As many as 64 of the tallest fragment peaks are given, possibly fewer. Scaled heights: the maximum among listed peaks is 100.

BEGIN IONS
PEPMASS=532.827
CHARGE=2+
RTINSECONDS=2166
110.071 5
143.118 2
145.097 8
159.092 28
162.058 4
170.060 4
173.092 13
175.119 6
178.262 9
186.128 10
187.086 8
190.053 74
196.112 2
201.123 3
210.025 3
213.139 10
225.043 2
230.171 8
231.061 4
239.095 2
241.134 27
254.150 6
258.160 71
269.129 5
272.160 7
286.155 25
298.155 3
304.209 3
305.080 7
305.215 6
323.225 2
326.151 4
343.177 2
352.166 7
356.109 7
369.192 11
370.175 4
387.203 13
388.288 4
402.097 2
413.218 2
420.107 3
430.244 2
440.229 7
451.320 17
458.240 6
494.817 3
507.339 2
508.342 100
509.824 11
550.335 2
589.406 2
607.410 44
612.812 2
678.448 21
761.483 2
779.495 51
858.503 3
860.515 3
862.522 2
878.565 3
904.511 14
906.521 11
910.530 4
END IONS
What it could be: {"WVTAVGK[TMTpro]": 0.99}
Modified residues: a TMTpro tag on K7
Elemental formula: C44[13C]7H82N10[15N]2O12
Share of listed intensity explained: 60%
Cleavages seen: 6 of 6
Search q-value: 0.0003
From protein: Prostaglandin E synthase 2 (Ptges2, Q8BWM0)
Taxon: Mus musculus
Precursor neutral mass: 1063.639 Da
Order not shown by the fragments: none
Assignments: 508.342 = y2, 258.160 = a2, 779.495 = y5, 607.410 = y3, 159.092 = imm W, 286.155 = b2, 678.448 = y4, 451.320 = y1, 173.092 = internal-TA, 387.203 = b3, 369.192 = b3-H2O, 145.097 = internal-TA-CO, 440.229 = b4-H2O, 272.160 = internal-VTA, 254.150 = internal-VTA-H2O, 305.215 = cleaved tag, 458.240 = b4, 878.565 = y6, 201.123 = internal-VT, 761.483 = y5-H2O, 430.244 = a4

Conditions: The material is from Mus musculus. Conditions of this sample: material: heart. Enzyme: trypsin. Acquisition: HCD on Orbitrap Fusion Lumos.